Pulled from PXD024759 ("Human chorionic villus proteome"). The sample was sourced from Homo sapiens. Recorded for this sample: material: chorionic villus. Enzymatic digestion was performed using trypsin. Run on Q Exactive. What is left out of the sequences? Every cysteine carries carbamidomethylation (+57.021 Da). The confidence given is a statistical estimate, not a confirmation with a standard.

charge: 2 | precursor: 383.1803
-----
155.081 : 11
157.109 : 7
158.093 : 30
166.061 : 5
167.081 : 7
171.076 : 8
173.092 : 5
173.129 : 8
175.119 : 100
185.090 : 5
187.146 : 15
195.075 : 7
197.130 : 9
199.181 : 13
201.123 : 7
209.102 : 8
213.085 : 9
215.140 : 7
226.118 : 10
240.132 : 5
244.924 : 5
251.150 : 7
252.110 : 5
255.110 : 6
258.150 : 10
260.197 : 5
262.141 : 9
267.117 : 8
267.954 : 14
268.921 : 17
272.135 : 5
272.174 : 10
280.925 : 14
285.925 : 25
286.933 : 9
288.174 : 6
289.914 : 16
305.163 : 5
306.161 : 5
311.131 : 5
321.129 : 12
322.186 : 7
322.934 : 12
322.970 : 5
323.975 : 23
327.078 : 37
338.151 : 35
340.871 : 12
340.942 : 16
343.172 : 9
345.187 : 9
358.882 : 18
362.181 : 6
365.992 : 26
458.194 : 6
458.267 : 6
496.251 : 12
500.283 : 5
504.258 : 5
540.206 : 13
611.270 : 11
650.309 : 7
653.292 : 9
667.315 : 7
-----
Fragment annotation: 175.119 y1 +R, 322.186 y2 +F, 496.251 y4 +SS, 611.270 y5 +D, 155.081 b2 +GP, 157.109 y1-H2O, 158.093 y1-NH3, 305.163 y2-NH3
Possible identities:
1. GPDSSFR | 0.90
Molecular formula: C32H48N10O12
Calculated monoisotopic mass: 764.3453 Da
Share of listed intensity explained: 24%
Source protein: Fibronectin type-III domain-containing protein 3A (FNDC3A, Q9Y2H6)
Position in protein: 1098-1104
Protein's organism: Homo sapiens
Precursor neutral mass: 764.346 Da